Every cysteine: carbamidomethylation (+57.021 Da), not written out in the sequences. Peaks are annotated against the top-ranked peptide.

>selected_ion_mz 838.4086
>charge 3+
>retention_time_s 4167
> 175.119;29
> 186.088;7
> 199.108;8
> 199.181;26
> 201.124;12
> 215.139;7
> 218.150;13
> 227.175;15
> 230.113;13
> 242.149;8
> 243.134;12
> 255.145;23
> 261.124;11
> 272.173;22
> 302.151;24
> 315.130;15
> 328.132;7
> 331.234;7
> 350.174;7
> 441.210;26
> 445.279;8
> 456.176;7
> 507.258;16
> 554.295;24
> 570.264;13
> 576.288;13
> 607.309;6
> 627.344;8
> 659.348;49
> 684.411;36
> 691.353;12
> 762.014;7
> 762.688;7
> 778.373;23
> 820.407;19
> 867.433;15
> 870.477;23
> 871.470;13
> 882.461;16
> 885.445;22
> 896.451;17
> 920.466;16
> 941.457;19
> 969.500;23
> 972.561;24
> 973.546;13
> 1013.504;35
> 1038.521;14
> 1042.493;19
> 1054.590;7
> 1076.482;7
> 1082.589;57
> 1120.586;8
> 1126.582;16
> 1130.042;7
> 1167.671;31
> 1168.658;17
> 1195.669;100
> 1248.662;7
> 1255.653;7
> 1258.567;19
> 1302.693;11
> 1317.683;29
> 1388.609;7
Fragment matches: y2 255.145 | y4 441.210 | b9²⁺ 507.258 | y5 554.295 | b5 570.264 | y6 691.353 | y7 778.373 | b8-H2O 867.433 | b8 885.445 | y8 941.457 | b9 1013.504 | y9 1042.493 | b10 1126.582 | b20²⁺ 1130.042 | b11 1255.653 | y11 1258.567
Sequence: FGIDHTTIQIESETYSHLGEVH, high, 90%
Mods: none
Elemental formula: C111H165N29O38
Calculated monoisotopic mass: 2512.1870 Da
Intensity explained: 26%
Bonds covered: 12 of 21
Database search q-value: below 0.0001
Protein: Cation efflux family protein (MXAN_3382, Q1D6Z4)
Residues: 314-335
Species: Myxococcus xanthus
Precursor neutral mass: 2512.204 Da

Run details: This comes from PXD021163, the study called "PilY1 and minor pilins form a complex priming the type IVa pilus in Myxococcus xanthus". organism=Myxococcus xanthus DK 1622. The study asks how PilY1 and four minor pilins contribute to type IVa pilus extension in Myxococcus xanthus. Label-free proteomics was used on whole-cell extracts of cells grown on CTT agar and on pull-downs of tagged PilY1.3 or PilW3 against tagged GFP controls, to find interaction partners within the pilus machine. Conditions of this sample: strain: DK1622 derivative. Digest: trypsin. MS instrument: Q Exactive.